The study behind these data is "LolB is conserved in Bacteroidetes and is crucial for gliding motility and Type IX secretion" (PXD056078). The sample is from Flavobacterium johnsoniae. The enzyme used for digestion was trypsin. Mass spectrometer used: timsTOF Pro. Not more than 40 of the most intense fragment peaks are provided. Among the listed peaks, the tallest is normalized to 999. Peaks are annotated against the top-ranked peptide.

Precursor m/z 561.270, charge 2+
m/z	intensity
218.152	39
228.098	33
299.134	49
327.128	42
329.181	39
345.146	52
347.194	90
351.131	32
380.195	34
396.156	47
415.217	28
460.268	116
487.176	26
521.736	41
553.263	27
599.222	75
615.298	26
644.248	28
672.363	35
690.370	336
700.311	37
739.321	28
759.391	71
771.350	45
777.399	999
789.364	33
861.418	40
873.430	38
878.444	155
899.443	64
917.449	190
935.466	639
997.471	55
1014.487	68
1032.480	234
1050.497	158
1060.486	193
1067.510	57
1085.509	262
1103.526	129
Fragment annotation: y2 218.152, b4-H2O 327.128, y3-H2O 329.181, b4 345.146, y3 347.194, y7-H2O²⁺ 380.195, TIEA internal 415.217, y4 460.268, b7-H2O 644.248, y6-H2O 672.363, y6 690.370, y7-H2O 759.391, y7 777.399, y8-NH3 861.418, y8 878.444, y9-H2O 917.449, y9 935.466, y10-H2O 1032.480, y10 1050.497
Suggested sequence: ADGTSETIEAK (0.99)
PTMs: none | Chemical formula: C45H76N12O21 | Intensity explained: 71% | Cleavages seen: 8 of 10 | Observed mass: 1120.525 Da | Order not fixed by the main ion series: E6-T7, A10-K11